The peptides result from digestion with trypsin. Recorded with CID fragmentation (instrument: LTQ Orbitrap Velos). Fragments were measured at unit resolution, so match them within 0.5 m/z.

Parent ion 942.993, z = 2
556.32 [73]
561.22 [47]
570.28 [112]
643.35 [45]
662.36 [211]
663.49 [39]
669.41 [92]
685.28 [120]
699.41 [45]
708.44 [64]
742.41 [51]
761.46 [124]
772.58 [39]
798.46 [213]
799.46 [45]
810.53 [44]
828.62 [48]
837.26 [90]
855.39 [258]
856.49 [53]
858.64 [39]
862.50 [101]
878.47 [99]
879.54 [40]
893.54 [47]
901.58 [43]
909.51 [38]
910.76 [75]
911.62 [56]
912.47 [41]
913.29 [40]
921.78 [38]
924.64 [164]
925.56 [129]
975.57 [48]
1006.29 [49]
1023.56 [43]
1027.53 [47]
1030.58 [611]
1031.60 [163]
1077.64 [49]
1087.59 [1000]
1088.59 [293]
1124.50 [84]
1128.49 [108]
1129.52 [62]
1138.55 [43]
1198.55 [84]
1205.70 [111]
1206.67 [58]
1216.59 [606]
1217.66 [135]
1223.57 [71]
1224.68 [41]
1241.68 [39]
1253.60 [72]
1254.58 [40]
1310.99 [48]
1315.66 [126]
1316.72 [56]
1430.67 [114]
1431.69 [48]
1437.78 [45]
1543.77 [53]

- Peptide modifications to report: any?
  No, there is none to report.

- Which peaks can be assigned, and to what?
    561.22 y5
  662.36 y6
  761.46 y7
  862.50 y8
  1030.58 y10
  1087.59 y11
  1216.59 y12
  1315.66 y13
  1430.67 y14
  1543.77 y15
  772.58 y15++
  893.54 y17++
  570.28 b5
  669.41 b6
  798.46 b7
  855.39 b8
  1023.56 b10
  1124.50 b11
  1223.57 b12
  1198.55 y12-H2O
  1205.70 b12-H2O
  837.26 y16++ or b8-H2O
  663.49 y6 isotope
  799.46 b7 isotope
  856.49 b8 isotope
  1031.60 y10 isotope
  1088.59 y11 isotope
  1206.67 b12-H2O isotope
  1217.66 y12 isotope
  1224.68 b12 isotope
  1316.72 y13 isotope
  1431.69 y14 isotope

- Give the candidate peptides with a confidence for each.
  VIELDVEGPATVTADDLK
Estimated confidence: near certain

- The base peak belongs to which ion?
  The annotation at m/z 1087.59 is y11, which stands for the last 11 residues (GPATVTADDLK), charge 1+.

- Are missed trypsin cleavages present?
  No missed sites.

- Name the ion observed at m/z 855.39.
  m/z 855.39 represents b8, namely the first 8 residues (VIELDVEG), charge 1+.